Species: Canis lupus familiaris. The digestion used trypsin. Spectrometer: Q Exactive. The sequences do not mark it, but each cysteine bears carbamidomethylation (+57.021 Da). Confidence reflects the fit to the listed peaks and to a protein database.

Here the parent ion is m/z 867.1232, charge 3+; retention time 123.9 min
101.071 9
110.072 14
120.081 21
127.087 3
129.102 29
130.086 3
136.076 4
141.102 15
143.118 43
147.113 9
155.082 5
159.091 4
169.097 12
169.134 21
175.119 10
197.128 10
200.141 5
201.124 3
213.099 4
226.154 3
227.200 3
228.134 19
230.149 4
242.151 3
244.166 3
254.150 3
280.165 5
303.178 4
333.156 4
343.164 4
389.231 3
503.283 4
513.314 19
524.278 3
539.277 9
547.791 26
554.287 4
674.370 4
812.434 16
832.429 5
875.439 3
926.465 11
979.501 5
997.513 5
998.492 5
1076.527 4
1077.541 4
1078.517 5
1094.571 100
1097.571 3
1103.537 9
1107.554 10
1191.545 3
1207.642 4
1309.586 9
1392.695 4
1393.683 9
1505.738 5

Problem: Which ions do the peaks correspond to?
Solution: 101.071 (imm Q), 120.081 (imm F), 141.102 (int. PA-CO), 169.097 (int. PA), 175.119 (y1), 200.141 (int. QV-CO), 228.134 (int. QV), 230.149 (b2), 242.151 (int. IQ), 303.178 (y2), 333.156 (int. GFQ), 513.314 (y4), 539.277 (y10-NH3++), 547.791 (y10++), 554.287 (b10++), 674.370 (b6), 812.434 (y7), 832.429 (b8), 875.439 (y16-H2O++), 926.465 (y8), 979.501 (b9), 997.513 (y9), 1077.541 (y10-NH3), 1094.571 (y10), 1107.554 (b10), 1207.642 (y11), 1392.695 (b13)

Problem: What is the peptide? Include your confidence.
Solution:
#1 TKTETITGFQVDAIPANGQNPIQR - 0.99

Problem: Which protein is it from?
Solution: Fibronectin (FN1, Q28275), residues 1785 to 1808 (other genes whose proteins hold it: 2).

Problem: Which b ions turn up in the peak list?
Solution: b2, b6, b8, b9, b10 and b13.

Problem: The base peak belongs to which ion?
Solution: m/z 1094.571 is identified as y10, representing the last 10 residues (PANGQNPIQR), charge 1+.

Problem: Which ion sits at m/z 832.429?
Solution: m/z 832.429 is labelled b8, which refers to the first 8 residues (TKTETITG), charge 1+.